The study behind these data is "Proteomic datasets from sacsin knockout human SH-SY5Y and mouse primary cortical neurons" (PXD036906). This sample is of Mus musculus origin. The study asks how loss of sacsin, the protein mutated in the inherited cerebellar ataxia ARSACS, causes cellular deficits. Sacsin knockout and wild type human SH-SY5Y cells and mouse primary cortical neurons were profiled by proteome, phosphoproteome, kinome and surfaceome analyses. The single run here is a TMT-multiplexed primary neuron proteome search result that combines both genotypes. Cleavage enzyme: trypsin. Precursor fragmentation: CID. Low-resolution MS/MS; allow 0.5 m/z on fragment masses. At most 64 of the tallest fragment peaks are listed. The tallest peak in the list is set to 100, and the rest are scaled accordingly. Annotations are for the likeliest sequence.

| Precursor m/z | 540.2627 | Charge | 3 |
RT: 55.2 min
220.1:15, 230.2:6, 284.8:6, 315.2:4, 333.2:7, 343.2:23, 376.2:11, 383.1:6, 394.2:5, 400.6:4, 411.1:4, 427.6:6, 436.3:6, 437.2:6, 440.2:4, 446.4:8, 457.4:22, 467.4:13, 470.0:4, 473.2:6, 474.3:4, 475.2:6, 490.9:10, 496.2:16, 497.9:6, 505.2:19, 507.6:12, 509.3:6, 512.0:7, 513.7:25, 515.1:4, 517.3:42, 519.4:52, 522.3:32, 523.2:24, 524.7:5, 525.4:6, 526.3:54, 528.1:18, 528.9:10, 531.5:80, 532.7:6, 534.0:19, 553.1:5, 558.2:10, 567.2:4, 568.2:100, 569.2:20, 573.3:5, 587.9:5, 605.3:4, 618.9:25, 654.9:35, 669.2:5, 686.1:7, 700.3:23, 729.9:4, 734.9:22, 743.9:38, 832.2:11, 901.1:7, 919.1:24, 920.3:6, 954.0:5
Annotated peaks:
y2	220.1
a1	315.2
b1	343.2
y3	383.1
b2	440.2
b6(2+)	446.4
b3	568.2
b3 13C	569.2
b9(2+)	618.9
b10(2+)	700.3
b11-18(2+)	734.9
b11(2+)	743.9
Peptide call: (tmt)-LPQPPEGQC(cam)YSN - very strong, 99%
Modified residues: a TMT 6/10/11-plex tag on the N-terminus and carbamidomethylation on C9; Molecular formula: C67[13C]4H108N17[15N]O23S; Calculated mass: 1617.7660 Da; Share of listed intensity explained: 29%; Cleavages seen: 7 of 11; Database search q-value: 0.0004; Observed mass: 1617.766 Da